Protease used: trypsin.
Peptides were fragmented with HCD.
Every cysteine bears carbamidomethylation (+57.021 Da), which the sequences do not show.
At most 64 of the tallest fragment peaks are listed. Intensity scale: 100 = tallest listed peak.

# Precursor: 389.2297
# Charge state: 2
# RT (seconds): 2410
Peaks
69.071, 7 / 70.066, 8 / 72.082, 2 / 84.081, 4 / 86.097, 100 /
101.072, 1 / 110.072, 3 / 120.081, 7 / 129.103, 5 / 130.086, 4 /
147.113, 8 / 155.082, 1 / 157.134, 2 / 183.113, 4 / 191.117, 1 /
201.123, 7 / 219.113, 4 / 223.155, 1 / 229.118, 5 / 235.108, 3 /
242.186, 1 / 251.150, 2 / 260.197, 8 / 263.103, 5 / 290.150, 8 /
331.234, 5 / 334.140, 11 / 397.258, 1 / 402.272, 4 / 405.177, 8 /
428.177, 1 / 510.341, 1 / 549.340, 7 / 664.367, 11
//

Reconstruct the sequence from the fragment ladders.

With m/z 389.2297 and charge 2+, the precursor has a neutral mass of 776.445 Da.

y series (read from the C-terminus; start 19.018, water plus a proton):
y1 147.113: +128.095 = K
y2 260.197: +113.084 = L/I
y3 331.234: +71.037 = A
y4 402.272: +71.038 = A
y5 549.340: +147.068 = F
y6 664.367: +115.027 = D
Remainder from the last y ion to MH+: 113.09 = L/I

The peptide comes out as IDFAALK, calculated mass 776.443 Da. The mass differences alone cannot distinguish L from I.

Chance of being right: 0.99
Fragment assignments: immonium K-17 (84.081); immonium L/I (86.097); immonium F (120.081); y1-18 (129.103); y1-17 (130.086); y1 (147.113); internal-FA-28 (191.117); a2 (201.123); internal-FA (219.113); b2 (229.118); internal-DF-28 (235.108); y2-18 (242.186); y2 (260.197); internal-DF (263.103); internal-FAA (290.150); y3 (331.234); internal-DFA (334.140); y4 (402.272); internal-DFAA (405.177); y5 (549.340); y6 (664.367)